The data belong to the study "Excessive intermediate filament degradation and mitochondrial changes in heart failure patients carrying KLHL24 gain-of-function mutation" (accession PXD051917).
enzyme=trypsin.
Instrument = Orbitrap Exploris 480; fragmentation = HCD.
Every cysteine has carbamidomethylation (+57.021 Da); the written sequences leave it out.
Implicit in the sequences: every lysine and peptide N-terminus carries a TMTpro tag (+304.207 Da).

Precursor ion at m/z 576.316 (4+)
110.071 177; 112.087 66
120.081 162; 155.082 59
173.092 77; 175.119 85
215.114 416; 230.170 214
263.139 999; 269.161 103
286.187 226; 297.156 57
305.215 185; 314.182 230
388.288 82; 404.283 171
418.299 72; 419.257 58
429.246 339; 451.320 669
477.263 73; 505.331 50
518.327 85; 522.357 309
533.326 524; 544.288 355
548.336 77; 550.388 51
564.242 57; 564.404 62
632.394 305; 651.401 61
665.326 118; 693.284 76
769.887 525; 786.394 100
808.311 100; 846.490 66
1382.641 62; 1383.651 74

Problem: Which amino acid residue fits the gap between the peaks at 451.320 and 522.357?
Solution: The spacing of 71.037 matches alanine (A), whose residue mass is 71.037.

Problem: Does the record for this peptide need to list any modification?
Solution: No modifications to list.

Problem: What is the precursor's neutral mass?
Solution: 2301.235 Da, from (m/z − 1.00728) × 4.

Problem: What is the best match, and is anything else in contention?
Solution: VEVVDEERYDIEAK
Estimated probability: 0.99

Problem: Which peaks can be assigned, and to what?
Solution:
451.320  y1
769.887  b10^2+
533.326  b2
522.357  y2
632.394  b3
305.215  intact tag
404.283  b1
786.394  y10^2+
846.490  b5
112.087  imm R-NH3
651.401  y3
564.242  ERYD internal
505.331  a2

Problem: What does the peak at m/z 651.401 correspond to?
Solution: m/z 651.401 is y3: the last 3 residues (EAK), charge 1+.

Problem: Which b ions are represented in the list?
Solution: b1, b2, b3, b5 and b10.

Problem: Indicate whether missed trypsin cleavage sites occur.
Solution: 1 left uncut: after R8.